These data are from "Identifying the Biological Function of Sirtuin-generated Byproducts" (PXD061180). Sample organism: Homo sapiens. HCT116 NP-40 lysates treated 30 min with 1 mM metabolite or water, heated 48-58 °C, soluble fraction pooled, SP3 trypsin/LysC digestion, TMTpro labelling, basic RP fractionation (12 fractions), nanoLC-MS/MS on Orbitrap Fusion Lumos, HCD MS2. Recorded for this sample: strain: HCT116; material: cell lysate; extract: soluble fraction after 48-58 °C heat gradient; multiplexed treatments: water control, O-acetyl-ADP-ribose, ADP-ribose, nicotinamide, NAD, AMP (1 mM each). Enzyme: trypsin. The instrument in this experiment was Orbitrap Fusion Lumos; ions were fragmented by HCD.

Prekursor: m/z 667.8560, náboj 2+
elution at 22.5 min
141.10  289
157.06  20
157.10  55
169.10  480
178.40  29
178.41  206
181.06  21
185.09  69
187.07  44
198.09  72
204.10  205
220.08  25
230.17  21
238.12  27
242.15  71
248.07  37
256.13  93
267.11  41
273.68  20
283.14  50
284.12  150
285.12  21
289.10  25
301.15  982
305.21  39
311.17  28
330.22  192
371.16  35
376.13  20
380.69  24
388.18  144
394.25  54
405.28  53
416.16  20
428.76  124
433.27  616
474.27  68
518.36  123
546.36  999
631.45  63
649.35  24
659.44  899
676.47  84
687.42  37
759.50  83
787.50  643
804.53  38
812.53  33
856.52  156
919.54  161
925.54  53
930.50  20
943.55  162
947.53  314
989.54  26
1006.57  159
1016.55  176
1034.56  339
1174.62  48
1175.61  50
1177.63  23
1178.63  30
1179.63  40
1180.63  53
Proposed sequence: [TMTpro]-QILQC[Carbamidomethyl]SPAN
Chance of being right: 0.99
Could also be: none found
Elemental formula: C50[13C]7H96N14[15N]2O18S; Calculated monoisotopic mass: 1333.6985 Da; Error: -0.8 ppm; Backbone bonds with an ion: 7 of 8; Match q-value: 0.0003; From protein: Thymidine kinase, cytosolic (TK1, P04183); Residues: 226-234; Neutral mass: 1333.697 Da; Cleavage: one end was not made by the enzyme
Explained peaks: 141.10 internal PA-CO; 157.10 internal SP-CO; 169.10 internal PA; 185.09 internal SP; 187.07 y(2)-NH3; 204.10 y(2); 220.08 internal C[Carbamidomethyl]S-CO; 238.12 internal SPA-H2O; 242.15 internal LQ; 248.07 internal C[Carbamidomethyl]S; 256.13 internal SPA; 283.14 y(3)-H2O; 284.12 y(3)-NH3; 289.10 internal QC[Carbamidomethyl]; 301.15 y(3); 305.21 cleaved tag; 371.16 y(4)-NH3; 376.13 internal QC[Carbamidomethyl]S; 388.18 y(4); 405.28 a(1); 416.16 internal C[Carbamidomethyl]SPA; 433.27 b(1); 518.36 a(2); 546.36 b(2); 631.45 a(3); 659.44 b(3); 759.50 a(4); 787.50 b(4); 919.54 a(5); 930.50 b(5)-NH3; 947.53 b(5); 1006.57 a(6); 1016.55 b(6)-H2O; 1034.56 b(6)